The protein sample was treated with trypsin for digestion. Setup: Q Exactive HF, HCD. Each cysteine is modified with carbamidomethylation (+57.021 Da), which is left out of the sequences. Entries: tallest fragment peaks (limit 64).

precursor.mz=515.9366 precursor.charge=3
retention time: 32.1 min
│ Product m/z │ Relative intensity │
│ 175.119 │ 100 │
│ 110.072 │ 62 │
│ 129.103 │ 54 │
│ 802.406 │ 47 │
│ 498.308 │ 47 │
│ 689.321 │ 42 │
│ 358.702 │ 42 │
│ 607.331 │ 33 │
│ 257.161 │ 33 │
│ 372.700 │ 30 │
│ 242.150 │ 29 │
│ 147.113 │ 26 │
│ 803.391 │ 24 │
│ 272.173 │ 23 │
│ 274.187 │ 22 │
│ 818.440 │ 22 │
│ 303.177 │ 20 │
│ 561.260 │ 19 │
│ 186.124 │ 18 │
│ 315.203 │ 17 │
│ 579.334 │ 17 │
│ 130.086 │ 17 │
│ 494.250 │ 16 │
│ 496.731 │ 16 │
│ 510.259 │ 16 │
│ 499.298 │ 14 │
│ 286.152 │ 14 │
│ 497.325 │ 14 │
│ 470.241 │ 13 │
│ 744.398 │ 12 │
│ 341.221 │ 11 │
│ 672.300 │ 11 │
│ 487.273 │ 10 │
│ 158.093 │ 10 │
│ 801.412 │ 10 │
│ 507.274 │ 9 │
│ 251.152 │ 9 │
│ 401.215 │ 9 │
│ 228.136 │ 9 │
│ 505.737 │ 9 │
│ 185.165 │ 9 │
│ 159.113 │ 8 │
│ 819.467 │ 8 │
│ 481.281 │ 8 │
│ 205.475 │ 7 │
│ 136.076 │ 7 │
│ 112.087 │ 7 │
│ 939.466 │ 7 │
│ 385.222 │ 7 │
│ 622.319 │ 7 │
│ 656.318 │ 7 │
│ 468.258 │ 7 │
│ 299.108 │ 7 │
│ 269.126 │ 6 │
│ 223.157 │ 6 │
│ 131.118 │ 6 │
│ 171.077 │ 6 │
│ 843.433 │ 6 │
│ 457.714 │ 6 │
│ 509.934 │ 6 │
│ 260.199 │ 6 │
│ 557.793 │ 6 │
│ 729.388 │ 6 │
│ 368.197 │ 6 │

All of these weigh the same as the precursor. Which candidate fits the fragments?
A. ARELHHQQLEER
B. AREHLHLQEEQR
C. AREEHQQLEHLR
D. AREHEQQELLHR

Final answer: B, AREHLHLQEEQR. Matched b and y ions: 7 for A, 13 for B, 2 for C and 3 for D.

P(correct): 99%
Peak labels: {"110.07": "imm H", "112.09": "imm R-NH3", "158.09": "y1-NH3", "175.12": "y1", "223.16": "int. HL-CO", "242.15": "int. LQ", "251.15": "int. HL", "286.15": "y2-NH3", "303.18": "y2", "372.70": "b6++", "470.24": "y7++", "494.25": "b4", "509.93": "parent-H2O+++", "510.26": "parent-NH3+++", "557.79": "b9++", "561.26": "y4", "579.33": "a5", "607.33": "b5", "622.32": "b10++", "672.30": "y5-NH3", "689.32": "y5", "744.40": "b6", "802.41": "y6", "939.47": "y7"}